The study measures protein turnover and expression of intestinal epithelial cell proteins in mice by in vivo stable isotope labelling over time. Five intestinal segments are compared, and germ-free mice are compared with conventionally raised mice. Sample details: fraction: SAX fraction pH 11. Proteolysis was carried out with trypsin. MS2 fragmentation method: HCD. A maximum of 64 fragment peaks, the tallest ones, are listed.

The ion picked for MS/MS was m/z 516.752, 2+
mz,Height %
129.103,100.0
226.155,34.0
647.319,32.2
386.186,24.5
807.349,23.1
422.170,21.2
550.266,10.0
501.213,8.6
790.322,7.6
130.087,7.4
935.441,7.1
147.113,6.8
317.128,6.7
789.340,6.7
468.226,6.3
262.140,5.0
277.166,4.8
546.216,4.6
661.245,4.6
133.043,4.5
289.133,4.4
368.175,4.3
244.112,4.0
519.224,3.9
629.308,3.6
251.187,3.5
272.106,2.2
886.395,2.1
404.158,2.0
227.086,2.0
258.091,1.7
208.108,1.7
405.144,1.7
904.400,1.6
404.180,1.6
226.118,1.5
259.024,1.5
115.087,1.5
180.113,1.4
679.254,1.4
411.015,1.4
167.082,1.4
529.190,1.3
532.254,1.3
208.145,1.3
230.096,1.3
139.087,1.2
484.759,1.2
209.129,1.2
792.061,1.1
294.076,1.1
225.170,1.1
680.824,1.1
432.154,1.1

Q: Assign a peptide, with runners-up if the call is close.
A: PKC(cam)PKC(cam)DK
Confidence in the match: 99%

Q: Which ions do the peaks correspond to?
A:
m/z 129.103: y1-H2O
m/z 130.087: y1-NH3
m/z 133.043: Imm-C(cam)
m/z 147.113: y1
m/z 208.145: b2-H2O
m/z 209.129: b2-NH3
m/z 226.155: b2
m/z 230.096: internal-C(cam)P-CO
m/z 258.091: internal-C(cam)P
m/z 262.140: y2
m/z 289.133: internal-KC(cam)
m/z 368.175: b3-H2O
m/z 386.186: b3
m/z 404.158: y3-H2O
m/z 404.180: y6++
m/z 405.144: y3-NH3
m/z 422.170: y3
m/z 468.226: y7++
m/z 501.213: internal-PKC(cam)D
m/z 532.254: y4-H2O
m/z 546.216: internal-C(cam)PKC(cam)
m/z 550.266: y4
m/z 629.308: y5-H2O
m/z 647.319: y5
m/z 789.340: y6-H2O
m/z 790.322: y6-NH3
m/z 807.349: y6
m/z 886.395: b7
m/z 935.441: y7

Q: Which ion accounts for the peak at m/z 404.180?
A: Ion y6++ is the peak at m/z 404.180: the last 6 residues (CPKCDK), charge 2+.

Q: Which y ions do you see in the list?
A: y1, y2, y3, y4, y5, y6 and y7.

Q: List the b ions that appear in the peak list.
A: b2, b3 and b7.

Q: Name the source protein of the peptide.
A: Cysteine-rich protein 1 (Crip1, P63254), residues 2 to 9.